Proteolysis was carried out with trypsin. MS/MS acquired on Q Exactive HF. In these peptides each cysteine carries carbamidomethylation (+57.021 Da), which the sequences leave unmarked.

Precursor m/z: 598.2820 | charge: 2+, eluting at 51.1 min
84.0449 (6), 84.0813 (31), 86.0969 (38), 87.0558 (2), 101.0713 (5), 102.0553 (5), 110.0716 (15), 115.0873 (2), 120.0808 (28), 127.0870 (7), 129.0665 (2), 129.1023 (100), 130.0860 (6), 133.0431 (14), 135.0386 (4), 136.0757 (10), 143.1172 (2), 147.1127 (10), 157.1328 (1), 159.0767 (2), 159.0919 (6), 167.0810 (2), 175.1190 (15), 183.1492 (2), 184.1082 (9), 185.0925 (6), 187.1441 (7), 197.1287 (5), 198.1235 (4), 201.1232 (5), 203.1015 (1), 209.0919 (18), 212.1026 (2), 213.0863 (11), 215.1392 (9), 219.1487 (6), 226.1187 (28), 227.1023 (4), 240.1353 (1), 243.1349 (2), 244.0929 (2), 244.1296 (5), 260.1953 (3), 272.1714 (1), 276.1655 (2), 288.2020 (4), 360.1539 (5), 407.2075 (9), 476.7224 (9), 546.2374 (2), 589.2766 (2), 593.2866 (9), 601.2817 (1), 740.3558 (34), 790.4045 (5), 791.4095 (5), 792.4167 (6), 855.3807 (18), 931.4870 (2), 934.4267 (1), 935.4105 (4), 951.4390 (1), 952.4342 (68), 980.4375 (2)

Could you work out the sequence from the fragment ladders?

The precursor m/z of 598.2820 at charge 2+ translates to a neutral mass of 1194.549 Da.

Start at 19.018 (water plus a proton) and follow the y series from the C-terminus:
y1 175.1190: +156.1012 = R
y2 276.1655: +101.0465 = T
y3 407.2075: +131.0420 = M
y4 593.2866: +186.0791 = W
y5 740.3558: +147.0692 = F
y6 855.3807: +115.0249 = D
y7 952.4342: +97.0535 = P
Interval from the last y ion to the full peptide (MH+): 243.12 = a mass that would fit D + K, or R + S

These singly charged ions give only part of the sequence: <243.12>PDFWMTR.

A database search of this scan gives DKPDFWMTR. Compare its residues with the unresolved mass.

DK weighs 243.122, for the gap of 243.12.
Whole peptide: calculated 1194.549 Da, measured 1194.549.

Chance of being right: 99%
Marked peaks: 84.0813 -> imm K-17; 120.0808 -> imm F; 159.0919 -> imm W; 175.1190 -> y1; 226.1187 -> b2-18; 227.1023 -> b2-17; 244.1296 -> b2; 276.1655 -> y2; 360.1539 -> internal-PDF; 407.2075 -> y3; 476.7224 -> y7^2; 546.2374 -> internal-PDFW; 589.2766 -> prec-18^2; 593.2866 -> y4; 740.3558 -> y5; 855.3807 -> y6; 934.4267 -> y7-18; 935.4105 -> y7-17; 952.4342 -> y7